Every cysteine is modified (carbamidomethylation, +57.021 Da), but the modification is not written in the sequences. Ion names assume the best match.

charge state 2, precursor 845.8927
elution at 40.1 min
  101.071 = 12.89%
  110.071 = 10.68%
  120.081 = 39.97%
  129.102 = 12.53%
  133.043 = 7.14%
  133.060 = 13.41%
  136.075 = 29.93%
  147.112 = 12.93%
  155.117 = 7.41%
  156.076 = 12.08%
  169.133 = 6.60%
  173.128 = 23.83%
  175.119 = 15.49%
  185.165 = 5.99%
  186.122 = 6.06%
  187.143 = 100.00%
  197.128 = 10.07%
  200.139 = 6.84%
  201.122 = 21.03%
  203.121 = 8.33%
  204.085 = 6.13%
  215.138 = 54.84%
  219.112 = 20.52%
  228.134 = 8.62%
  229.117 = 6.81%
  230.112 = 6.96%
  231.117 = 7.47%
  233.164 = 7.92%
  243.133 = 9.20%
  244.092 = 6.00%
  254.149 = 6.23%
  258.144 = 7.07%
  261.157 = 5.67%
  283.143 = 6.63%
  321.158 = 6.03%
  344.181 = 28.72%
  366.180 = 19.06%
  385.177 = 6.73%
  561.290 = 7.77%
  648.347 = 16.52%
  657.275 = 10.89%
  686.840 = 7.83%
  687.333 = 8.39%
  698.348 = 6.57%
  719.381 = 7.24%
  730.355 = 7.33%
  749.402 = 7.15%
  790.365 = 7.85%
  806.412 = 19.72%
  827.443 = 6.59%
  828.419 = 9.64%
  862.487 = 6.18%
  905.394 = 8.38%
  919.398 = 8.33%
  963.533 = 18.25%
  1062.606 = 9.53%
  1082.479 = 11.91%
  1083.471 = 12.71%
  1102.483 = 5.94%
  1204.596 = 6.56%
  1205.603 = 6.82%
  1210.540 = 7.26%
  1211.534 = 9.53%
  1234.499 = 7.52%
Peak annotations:
ion	m/z
a2	187.143
b2	215.138
immonium F	120.081
b3	344.181
y1	133.060
immonium Q	101.071
y5	657.275
immonium H	110.071
b2-H2O	197.128
y7	905.394
immonium C(cam)	133.043
Plausible peptides:
* TIELDDVTFHQCVN - high, 99%
PTMs: only the fixed ones
Theoretical neutral mass: 1689.7668 Da
Intensity explained: 36%
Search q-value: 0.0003
Protein: AP-2 complex subunit mu (AP2M, O23140)
Location: 245-258
Species: Arabidopsis thaliana
Cleavage: one end was not made by the enzyme
Residues the ladder does not order: T1-I2, L4-V7, T8-F9, H10-V13

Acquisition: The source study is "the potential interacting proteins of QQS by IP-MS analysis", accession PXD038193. The sample analysed here came from Arabidopsis thaliana. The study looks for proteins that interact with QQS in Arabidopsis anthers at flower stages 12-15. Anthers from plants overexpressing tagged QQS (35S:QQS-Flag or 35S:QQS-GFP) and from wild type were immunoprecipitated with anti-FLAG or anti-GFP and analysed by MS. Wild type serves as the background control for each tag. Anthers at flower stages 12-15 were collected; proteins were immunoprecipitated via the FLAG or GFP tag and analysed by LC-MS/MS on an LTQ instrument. Sample details: material: anthers; time: flower stage 12-15; genotype: wild type; extract: anti-FLAG immunoprecipitation. Proteolysis: trypsin. Spectra were acquired by HCD fragmentation; the instrument was LTQ.